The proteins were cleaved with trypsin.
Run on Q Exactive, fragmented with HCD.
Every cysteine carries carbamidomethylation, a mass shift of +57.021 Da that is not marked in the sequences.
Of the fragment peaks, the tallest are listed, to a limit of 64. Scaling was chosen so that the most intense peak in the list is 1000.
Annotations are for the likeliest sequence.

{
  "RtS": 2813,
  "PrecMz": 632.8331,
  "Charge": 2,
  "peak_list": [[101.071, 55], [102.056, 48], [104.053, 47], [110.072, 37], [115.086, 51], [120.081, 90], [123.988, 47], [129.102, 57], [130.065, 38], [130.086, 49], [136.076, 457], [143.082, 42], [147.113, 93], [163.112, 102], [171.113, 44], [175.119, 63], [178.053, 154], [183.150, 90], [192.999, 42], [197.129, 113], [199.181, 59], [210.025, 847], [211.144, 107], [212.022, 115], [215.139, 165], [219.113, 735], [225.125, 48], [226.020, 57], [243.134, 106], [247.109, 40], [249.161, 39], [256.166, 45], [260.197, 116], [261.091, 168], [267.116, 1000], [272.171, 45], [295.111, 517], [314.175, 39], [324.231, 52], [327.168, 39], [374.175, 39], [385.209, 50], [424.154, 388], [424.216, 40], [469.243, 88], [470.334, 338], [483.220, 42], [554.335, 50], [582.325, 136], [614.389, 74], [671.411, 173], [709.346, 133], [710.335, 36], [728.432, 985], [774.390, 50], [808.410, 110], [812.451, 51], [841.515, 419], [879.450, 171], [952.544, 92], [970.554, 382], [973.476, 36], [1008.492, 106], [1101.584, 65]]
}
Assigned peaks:
102.056,imm E
104.053,imm M
129.102,y1-H2O
130.086,y1-NH3
136.076,imm Y
147.113,y1
171.113,internal-IG
183.150,internal-PI-CO
211.144,internal-PI
215.139,internal-EI-CO
225.125,internal-EI-H2O
243.134,internal-EI
260.197,y2
261.091,internal-ME
267.116,a2
295.111,b2
324.231,internal-PIL
374.175,internal-MEI
424.154,b3
470.334,y4
614.389,y6
671.411,y7
728.432,y8
841.515,y9
952.544,y10-H2O
970.554,y10
Putative peptide: YMEIGGGSPILK (prob. 0.99)
Modifications: none
Elemental formula: C57H93N13O17S
Monoisotopic mass: 1263.6533 Da
Matched intensity: 60%
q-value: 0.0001
Precursor neutral mass: 1263.652 Da